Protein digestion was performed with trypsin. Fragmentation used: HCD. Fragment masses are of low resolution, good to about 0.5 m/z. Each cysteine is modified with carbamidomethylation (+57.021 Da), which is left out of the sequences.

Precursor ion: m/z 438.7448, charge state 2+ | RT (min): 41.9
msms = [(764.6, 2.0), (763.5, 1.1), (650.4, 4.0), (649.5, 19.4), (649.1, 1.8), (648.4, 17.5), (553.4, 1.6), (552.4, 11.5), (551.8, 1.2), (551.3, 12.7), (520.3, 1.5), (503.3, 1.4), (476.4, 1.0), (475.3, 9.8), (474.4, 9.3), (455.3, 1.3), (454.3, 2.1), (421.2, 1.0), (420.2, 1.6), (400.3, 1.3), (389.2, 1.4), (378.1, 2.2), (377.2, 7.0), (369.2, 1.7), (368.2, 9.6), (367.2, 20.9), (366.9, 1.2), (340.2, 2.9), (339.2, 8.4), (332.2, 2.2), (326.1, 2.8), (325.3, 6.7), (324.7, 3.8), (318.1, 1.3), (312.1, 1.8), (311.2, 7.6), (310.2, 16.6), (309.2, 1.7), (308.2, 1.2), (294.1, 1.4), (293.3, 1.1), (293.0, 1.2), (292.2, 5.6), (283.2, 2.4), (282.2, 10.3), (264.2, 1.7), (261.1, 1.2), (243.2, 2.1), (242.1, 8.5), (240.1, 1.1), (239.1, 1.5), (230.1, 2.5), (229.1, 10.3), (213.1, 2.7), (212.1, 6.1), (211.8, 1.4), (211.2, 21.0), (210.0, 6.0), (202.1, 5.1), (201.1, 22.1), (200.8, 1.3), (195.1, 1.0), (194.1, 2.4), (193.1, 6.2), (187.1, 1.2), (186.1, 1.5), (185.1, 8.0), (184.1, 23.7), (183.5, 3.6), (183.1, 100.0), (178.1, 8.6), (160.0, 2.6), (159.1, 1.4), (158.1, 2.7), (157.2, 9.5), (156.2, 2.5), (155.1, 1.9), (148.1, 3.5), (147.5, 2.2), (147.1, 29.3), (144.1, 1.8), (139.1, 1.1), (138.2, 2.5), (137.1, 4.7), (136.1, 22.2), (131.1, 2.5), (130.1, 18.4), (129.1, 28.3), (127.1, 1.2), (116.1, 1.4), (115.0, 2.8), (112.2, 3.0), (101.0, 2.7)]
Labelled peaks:
m/z 129.1: y1-H2O
m/z 136.1: immonium Y
m/z 147.1: y1
m/z 201.1: a2
m/z 211.2: b2-H2O
m/z 229.1: b2
m/z 292.2: y2-H2O
m/z 310.2: y2
m/z 324.7: y6(2+)
m/z 367.2: y3
m/z 551.3: y5
m/z 648.4: y6
Candidates, best first:
* LDPIAGYK 0.99
PTMs: none
Molecular formula: C41H65N9O12
Neutral mass: 875.475 Da
Specificity: one end was not made by the enzyme
Order not fixed by the main ion series: L1-D2, I4-A5